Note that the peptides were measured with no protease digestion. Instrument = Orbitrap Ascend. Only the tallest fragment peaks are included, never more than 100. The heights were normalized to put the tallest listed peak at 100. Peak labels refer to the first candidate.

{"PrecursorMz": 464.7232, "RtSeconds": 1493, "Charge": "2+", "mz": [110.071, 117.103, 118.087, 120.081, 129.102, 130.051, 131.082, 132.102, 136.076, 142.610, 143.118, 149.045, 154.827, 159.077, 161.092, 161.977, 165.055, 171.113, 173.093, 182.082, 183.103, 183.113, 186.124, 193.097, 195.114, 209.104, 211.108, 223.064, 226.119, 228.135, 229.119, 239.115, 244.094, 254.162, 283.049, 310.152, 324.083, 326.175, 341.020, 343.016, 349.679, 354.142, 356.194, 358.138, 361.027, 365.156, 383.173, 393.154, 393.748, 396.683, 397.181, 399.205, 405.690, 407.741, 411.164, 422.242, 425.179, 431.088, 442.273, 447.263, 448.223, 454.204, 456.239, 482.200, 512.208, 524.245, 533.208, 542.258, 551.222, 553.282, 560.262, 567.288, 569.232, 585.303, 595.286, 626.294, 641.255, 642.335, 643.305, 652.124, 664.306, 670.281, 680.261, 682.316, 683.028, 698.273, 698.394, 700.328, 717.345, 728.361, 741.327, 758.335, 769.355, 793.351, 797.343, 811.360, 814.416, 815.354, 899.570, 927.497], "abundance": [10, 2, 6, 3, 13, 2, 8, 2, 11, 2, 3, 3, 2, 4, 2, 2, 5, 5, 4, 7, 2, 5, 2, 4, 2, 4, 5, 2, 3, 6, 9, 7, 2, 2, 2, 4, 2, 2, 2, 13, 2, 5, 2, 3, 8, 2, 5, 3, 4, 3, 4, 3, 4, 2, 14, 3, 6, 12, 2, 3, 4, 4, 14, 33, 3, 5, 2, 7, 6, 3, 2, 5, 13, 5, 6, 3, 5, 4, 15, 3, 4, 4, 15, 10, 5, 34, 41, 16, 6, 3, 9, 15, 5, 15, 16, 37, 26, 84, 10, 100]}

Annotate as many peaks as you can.
y1 = 118.087, y5 = 542.258, y6 = 643.305, y7 = 758.335, y8 = 815.354, b2 = 171.113, b5 = 524.245, b6 = 595.286, b7 = 682.316, b8 = 811.360, y2-H2O = 229.119, y8-H2O = 797.343, b7-H2O = 664.306, b8-H2O = 793.351, b8-H2O(2+) = 397.181, a2 = 143.118, a6 = 567.288, internal THA = 310.152, internal DTH = 354.142, internal GDTH = 411.164, internal DTHA = 425.179, Imm-H = 110.071

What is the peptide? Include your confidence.
IGDTHASEV, probability 0.99

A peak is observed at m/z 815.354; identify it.
m/z 815.354, ion y8, the last 8 residues (GDTHASEV), charge 1+.

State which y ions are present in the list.
y1, y5, y6, y7 and y8.